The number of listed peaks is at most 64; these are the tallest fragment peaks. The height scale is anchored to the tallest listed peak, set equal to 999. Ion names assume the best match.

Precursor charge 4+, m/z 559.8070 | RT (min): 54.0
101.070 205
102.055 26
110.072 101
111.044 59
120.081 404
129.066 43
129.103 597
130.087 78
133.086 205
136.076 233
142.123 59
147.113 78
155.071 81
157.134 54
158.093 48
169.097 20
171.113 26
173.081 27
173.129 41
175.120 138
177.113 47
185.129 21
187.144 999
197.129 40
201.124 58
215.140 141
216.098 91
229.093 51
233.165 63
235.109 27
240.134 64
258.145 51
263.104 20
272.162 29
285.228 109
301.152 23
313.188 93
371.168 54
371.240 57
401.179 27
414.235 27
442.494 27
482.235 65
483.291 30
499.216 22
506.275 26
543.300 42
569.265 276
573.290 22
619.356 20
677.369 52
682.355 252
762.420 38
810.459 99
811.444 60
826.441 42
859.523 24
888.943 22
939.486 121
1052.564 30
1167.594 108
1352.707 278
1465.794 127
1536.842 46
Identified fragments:
102.06: E immonium
136.08: Y immonium
157.13: int(AI-CO)
158.09: y1-NH3
171.11: int(LG)
173.13: int(VT-CO)
175.12: y1
185.13: int(AI)
187.14: a2
197.13: b2-H2O
201.12: int(VT)
215.14: b2
216.10: int(TN)
229.09: int(NN)
240.13: int(EK-H2O)
258.15: int(EK)
272.16: b3
301.15: int(GKD)
401.18: int(TNNA)
414.24: int(IGKD)
482.24: y4
569.27: y5
682.36: y6
810.46: y7
939.49: y8
1052.56: y9
1167.59: y10
1352.71: y12
1465.79: y13
1536.84: y14
Best hit: TLGVTNNAIGKDIEKLSSGYR (confidence 99%)
Monoisotopic mass: 2235.1859 Da
Mass error: +5.8 ppm
Cleavages seen: 13 of 20
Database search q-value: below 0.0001
Stretches of unproven order: T1-L2, V4-N7, G10-K11, S18-Y20

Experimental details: Experimental condition: material: cell pellet. Digestion was done with trypsin. The experiment used Q Exactive as its mass spectrometer.